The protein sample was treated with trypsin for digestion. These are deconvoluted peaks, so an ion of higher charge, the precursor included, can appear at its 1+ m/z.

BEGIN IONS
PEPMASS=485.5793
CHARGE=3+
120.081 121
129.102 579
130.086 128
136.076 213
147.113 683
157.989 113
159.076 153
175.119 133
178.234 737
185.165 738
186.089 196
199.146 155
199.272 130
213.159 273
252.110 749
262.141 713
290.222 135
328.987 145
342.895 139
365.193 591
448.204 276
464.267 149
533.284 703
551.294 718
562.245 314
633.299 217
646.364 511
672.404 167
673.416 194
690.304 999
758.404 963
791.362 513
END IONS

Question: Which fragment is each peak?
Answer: 147.113 [y1 +K] | 262.141 [y2 +D] | 448.204 [y4 +AD] | 562.245 [y5 +N] | 690.304 [y7 +GA] | 791.362 [y8 +T] | 252.110 [b2 +NH] | 365.193 [b3 +I] | 464.267 [b4 +V] | 551.294 [b5 +S] | 129.102 [y1-H2O] | 130.086 [y1-NH3] | 533.284 [b5-H2O] | 646.364 [b6-H2O] | 159.076 [TG internal] | 185.165 [IV-CO internal] | 186.089 [AN internal] | 213.159 [IV internal]

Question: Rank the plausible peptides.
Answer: NHIVSLTGANADDK, probability 0.99

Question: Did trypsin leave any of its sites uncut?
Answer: None were missed.

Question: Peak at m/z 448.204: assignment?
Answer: m/z 448.204: y4, the last 4 residues (ADDK), charge 1+.